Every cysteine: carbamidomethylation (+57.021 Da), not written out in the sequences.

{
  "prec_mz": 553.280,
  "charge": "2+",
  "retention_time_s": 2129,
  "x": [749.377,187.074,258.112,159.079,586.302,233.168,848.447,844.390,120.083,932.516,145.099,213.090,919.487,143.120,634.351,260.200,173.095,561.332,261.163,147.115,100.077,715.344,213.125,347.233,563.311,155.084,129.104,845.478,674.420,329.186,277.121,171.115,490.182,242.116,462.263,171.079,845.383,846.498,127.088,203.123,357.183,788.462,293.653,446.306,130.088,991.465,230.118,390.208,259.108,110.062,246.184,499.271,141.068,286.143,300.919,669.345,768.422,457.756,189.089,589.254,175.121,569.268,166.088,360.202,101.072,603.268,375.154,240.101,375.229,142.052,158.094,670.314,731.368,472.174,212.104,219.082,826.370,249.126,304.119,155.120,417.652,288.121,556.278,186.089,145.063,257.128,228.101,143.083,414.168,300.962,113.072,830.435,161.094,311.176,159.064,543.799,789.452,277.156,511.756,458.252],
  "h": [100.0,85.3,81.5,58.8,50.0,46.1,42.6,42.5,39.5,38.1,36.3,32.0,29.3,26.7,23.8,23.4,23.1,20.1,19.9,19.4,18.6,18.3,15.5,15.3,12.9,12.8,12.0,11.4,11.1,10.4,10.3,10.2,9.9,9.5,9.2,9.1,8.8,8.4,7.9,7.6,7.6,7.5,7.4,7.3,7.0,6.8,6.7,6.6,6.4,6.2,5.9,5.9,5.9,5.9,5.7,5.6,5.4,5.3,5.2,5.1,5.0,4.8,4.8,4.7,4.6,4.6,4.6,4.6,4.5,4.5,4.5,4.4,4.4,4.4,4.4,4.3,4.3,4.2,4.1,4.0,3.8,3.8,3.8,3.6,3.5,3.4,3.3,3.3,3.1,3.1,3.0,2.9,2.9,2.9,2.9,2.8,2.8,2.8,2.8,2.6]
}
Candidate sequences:
1) N[+0.9840]AAVDATSDIK	secure, 98%
Formula: C45H76N12O20
Monoisotopic mass: 1104.5299 Da
Intensity explained: 42%
Backbone bonds with an ion: 9 of 10
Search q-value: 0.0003
Taxon: Carnobacterium maltaromaticum
Assigned peaks: 749.377 y7, 187.074 b2, 258.112 b3, 159.079 a2, 848.447 y8, 919.487 y9, 634.351 y6, 260.200 y2, 147.115 y1, 563.311 y5, 129.104 y1-H2O, 329.186 a4, 462.263 y4, 357.183 b4, 130.088 y1-NH3, 230.118 a3, 286.143 int AVD, 375.154 int DATS, 240.101 b3-H2O, 375.229 y3, 731.368 y7-H2O, 304.119 int TSD, 288.121 int DAT, 830.435 y8-H2O

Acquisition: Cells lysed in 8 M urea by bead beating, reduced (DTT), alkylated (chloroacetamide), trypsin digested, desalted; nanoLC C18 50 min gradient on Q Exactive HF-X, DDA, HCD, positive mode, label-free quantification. The enzyme used for digestion was trypsin. The instrument was Q Exactive HF-X, and the fragmentation method was HCD.